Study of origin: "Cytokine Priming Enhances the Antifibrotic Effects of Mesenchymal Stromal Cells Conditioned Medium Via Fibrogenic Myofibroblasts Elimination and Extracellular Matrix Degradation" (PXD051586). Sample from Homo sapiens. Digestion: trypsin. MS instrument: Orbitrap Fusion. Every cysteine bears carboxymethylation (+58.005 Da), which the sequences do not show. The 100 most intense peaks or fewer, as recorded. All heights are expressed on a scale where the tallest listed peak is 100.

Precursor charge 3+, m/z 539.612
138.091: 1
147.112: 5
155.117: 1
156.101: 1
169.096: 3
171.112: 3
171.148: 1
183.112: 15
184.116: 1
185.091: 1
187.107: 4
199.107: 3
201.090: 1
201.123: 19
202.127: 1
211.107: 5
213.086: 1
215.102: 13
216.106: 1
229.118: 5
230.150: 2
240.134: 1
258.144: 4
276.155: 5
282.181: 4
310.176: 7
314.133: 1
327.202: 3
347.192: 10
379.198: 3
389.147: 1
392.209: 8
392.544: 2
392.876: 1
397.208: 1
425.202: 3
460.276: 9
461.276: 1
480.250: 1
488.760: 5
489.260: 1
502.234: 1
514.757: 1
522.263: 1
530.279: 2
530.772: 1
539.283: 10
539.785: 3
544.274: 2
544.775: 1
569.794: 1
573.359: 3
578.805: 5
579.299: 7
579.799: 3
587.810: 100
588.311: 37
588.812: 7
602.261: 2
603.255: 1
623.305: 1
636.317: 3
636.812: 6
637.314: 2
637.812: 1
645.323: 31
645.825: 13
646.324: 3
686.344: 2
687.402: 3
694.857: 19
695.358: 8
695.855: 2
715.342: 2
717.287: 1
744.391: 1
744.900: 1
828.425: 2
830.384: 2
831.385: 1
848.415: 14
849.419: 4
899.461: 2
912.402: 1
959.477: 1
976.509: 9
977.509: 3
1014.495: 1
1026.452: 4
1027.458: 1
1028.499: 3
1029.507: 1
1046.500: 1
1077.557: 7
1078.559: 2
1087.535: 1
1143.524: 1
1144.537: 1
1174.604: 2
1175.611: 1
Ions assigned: y1 at 147.112, y2 at 276.155, y3 at 347.192, y4 at 460.276, y5 at 573.359, y6 at 687.402, y7 at 848.415, y8 at 976.509, y8^2+ at 488.760, y9 at 1077.557, y10 at 1174.604, y10^2+ at 587.810, y11^2+ at 645.323, y12^2+ at 694.857, y13^2+ at 744.391, b2 at 229.118, y2-H2O at 258.144, y8-NH3 at 959.477, y8-NH3^2+ at 480.250, y9-H2O^2+ at 530.279, y9-NH3^2+ at 530.772, y10-H2O^2+ at 578.805, y10-NH3^2+ at 579.299, y11-H2O^2+ at 636.317, y11-NH3^2+ at 636.812, y12-NH3^2+ at 686.344, b2-H2O at 211.107, b3-H2O at 310.176, b4-H2O at 425.202, b6-H2O at 623.305, b9-H2O at 1026.452, a2 at 201.123, internal PT-CO at 171.112, internal DP-CO at 185.091, internal VD-CO at 187.107, internal PT at 199.107, internal DP at 213.086, internal VD at 215.102, internal TK at 230.150, internal DPT at 314.133, internal PTK at 327.202, internal CNL at 389.147, internal CNLL at 502.234, internal PTKCN at 602.261, internal PTKCNL at 715.342, a2 isotope at 202.127, internal VD isotope at 216.106, y4 isotope at 461.276, y8^2+ isotope at 489.260, y10-NH3^2+ isotope at 579.799, y10^2+ isotope at 588.311, y10^2+ 2nd isotope at 588.812, y11-NH3^2+ isotope at 637.314, y11-NH3^2+ 2nd isotope at 637.812, y11^2+ isotope at 645.825, y11^2+ 2nd isotope at 646.324, y12^2+ isotope at 695.358, y12^2+ 2nd isotope at 695.855, y7 isotope at 849.419, y8 isotope at 977.509, b9-H2O isotope at 1027.458, y9 isotope at 1078.559, y10 isotope at 1175.611
Matches: {"EVVDPTKCNLLAEK": "high"}
Mods: only the fixed ones | Molecular formula: C69H117N17O25S | Backbone bonds with an ion: 13 of 13 | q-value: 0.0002 | Protein's organism: Bos taurus | Precursor neutral mass: 1615.814 Da | Stretches of unproven order: none